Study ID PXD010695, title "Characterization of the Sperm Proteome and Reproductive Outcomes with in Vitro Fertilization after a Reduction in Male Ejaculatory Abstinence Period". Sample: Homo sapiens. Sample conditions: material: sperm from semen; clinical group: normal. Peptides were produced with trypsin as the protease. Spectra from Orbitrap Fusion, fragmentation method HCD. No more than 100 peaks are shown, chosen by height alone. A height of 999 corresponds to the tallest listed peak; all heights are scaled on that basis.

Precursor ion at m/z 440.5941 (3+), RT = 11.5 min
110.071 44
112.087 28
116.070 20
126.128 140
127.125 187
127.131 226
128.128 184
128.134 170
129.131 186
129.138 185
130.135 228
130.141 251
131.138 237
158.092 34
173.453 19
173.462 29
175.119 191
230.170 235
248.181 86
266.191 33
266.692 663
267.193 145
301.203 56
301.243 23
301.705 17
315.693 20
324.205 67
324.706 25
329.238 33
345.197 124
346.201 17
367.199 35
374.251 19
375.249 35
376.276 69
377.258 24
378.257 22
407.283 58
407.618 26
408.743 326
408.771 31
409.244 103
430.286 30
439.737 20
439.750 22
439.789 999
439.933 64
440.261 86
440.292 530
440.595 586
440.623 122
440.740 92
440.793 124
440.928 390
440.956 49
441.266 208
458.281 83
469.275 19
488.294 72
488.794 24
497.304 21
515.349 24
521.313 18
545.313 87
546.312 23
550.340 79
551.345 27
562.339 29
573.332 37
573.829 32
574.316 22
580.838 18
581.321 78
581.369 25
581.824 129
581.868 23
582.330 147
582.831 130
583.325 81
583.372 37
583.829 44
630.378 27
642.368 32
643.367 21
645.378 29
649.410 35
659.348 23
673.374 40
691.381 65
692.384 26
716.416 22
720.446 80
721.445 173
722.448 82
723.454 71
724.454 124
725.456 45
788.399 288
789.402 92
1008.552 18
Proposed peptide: [+229.1629]-DISQN[+0.9840]K[+229.1629]R, 99%
Mods: a TMT 6/10/11-plex tag on the N-terminus, deamidation on N5 and a TMT 6/10/11-plex tag on K6
Theoretical neutral mass: 1318.7611 Da
Precursor error: -0.4 ppm
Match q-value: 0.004
Measured neutral mass: 1318.760 Da
Residues the ladder does not order: none
Matched peaks:
* 266.69 = y2++
* 440.60 = prec+++
* 788.40 = b5
* 130.14 = tag reporter
* 131.14 = tag reporter
* 230.17 = whole tag
* 130.14 = tag reporter
* 127.13 = tag reporter
* 175.12 = y1
* 127.13 = tag reporter
* 129.13 = tag reporter
* 129.14 = tag reporter
* 128.13 = tag reporter
* 128.13 = tag reporter
* 267.19 = y2++ M+1
* 126.13 = tag reporter
* 345.20 = b1
* 789.40 = b5 M+1
* 545.31 = b3
* 458.28 = b2
* 488.29 = y6++
* 324.21 = y3++
* 673.37 = b4
* 573.33 = b6++
* 158.09 = y1-NH3
* 573.83 = b6++ M+1
* 430.29 = a2
* 645.38 = a4
* 112.09 = immonium R-NH3
* 630.38 = y3-NH3
* 324.71 = y3++ M+1
* 488.79 = y6++ M+1
* 515.35 = y2-NH3
* 546.31 = b3 M+1
* 315.69 = y3-NH3++
* 346.20 = b1 M+1